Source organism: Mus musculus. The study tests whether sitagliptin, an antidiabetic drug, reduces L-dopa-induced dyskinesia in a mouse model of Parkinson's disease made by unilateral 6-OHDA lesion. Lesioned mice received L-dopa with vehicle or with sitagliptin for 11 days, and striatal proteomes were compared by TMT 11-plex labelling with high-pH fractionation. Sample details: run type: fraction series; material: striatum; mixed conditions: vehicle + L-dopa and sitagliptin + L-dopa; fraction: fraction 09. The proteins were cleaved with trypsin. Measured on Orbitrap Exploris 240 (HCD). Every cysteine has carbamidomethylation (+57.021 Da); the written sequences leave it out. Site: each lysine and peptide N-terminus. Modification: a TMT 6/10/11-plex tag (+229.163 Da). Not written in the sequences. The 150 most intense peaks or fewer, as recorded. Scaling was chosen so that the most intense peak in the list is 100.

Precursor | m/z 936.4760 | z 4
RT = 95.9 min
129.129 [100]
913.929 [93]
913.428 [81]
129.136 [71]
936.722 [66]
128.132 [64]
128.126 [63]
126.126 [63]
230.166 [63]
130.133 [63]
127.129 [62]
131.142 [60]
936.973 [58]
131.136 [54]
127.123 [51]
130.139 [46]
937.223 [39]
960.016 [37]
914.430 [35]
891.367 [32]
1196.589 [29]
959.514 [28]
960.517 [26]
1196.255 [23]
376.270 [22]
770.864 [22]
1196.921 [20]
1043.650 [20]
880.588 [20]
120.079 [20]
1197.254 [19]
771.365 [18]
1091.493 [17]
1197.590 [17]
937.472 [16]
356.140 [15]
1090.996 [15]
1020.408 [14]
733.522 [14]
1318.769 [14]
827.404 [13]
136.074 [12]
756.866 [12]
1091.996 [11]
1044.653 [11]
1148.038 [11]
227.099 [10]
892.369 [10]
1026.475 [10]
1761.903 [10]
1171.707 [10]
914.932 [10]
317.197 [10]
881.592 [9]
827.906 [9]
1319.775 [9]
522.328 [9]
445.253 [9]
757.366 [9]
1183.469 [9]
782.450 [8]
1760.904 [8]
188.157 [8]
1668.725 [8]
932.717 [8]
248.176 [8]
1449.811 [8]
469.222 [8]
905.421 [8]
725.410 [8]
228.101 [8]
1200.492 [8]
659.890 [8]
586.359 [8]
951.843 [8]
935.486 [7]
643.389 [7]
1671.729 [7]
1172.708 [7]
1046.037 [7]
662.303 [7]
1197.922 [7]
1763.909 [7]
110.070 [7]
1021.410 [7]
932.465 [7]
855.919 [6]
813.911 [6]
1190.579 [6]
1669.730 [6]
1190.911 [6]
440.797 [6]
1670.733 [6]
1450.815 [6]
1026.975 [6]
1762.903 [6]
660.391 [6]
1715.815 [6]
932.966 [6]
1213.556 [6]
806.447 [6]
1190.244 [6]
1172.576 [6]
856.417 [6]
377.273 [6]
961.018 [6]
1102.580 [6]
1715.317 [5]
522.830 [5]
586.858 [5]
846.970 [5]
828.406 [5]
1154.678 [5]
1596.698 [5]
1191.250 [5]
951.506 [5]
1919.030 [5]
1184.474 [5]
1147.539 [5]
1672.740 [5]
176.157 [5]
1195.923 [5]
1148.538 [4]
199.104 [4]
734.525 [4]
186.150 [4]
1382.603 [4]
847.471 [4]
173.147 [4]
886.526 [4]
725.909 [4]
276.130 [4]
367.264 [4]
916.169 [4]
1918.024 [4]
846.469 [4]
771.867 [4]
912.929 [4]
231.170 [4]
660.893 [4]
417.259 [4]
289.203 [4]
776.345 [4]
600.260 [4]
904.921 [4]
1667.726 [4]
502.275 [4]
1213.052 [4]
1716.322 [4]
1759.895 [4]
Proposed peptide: SQGCNDEYKLGDPEELMFQYFKK, 99%
Molecular formula: C157[13C]16H264N34[15N]4O49S2; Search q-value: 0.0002; Organism: Mus musculus; Observed mass: 3741.875 Da; Order taken from the database: P13-E14
Ions assigned: 120.08 [imm. F] | 126.13 [reporter] | 127.12 [reporter] | 127.13 [reporter] | 128.13 [reporter] | 128.13 [reporter] | 129.13 [reporter] | 129.14 [reporter] | 130.13 [reporter] | 130.14 [reporter] | 131.14 [reporter] | 131.14 [reporter] | 136.07 [imm. Y] | 199.10 [internal-PE-CO] | 227.10 [internal-PE] | 230.17 [whole tag] | 231.17 [whole tag M+1] | 276.13 [internal-FQ] | 289.20 [a1] | 317.20 [b1] | 356.14 [internal-PEE] | 367.26 [y2²⁺] | 376.27 [y1] | 377.27 [y1 M+1] | 417.26 [a2] | 440.80 [y3²⁺] | 445.25 [b2] | 469.22 [internal-PEEL] | 502.28 [b3] | 522.33 [y4²⁺] | 522.83 [y4²⁺ M+1] | 586.36 [y5²⁺] | 586.86 [y5²⁺ M+1] | 600.26 [internal-PEELM] | 643.39 [internal-KLGD] | 659.89 [y6²⁺] | 660.39 [y6²⁺ M+1] | 660.89 [y6²⁺ M+2] | 662.30 [b4] | 725.41 [y7²⁺] | 725.91 [y7²⁺ M+1] | 733.52 [y2] | 734.53 [y2 M+1] | 770.86 [b9²⁺] | 771.37 [b9²⁺ M+1] | 771.87 [b9²⁺ M+2] | 776.35 [b5] | 827.40 [b10²⁺] | 827.91 [b10²⁺ M+1] | 828.41 [b10²⁺ M+2] | 846.47 [y9²⁺] | 846.97 [y9²⁺ M+1] | 847.47 [y9²⁺ M+2] | 855.92 [b11²⁺] | 856.42 [b11²⁺ M+1] | 880.59 [y3] | 881.59 [y3 M+1] | 891.37 [b6] | 892.37 [b6 M+1] | 904.92 [b12-NH3²⁺] | 905.42 [b12-NH3²⁺ M+1] | 913.43 [b12²⁺] | 913.93 [b12²⁺ M+1] | 914.43 [b12²⁺ M+2] | 914.93 [b12²⁺ M+3] | 951.51 [y17³⁺] | 951.84 [y17³⁺ M+1] | 959.51 [y11²⁺] | 960.02 [y11²⁺ M+1] | 960.52 [y11²⁺ M+2] | 961.02 [y11²⁺ M+3] | 1020.41 [b7] | 1021.41 [b7 M+1] | 1026.48 [b14²⁺] | 1026.98 [b14²⁺ M+1] | 1043.65 [y4] | 1044.65 [y4 M+1] | 1091.00 [b15²⁺] | 1091.49 [b15²⁺ M+1] | 1092.00 [b15²⁺ M+2] | 1147.54 [b16²⁺] | 1148.04 [b16²⁺ M+1] | 1148.54 [b16²⁺ M+2] | 1154.68 [y5-NH3] | 1171.71 [y5] | 1172.71 [y5 M+1] | 1183.47 [b8] | 1184.47 [b8 M+1] | 1213.05 [b17²⁺] | 1213.56 [b17²⁺ M+1] | 1318.77 [y6] | 1319.78 [y6 M+1] | 1449.81 [y7] | 1450.82 [y7 M+1] | 1918.02 [y11] | 1919.03 [y11 M+1]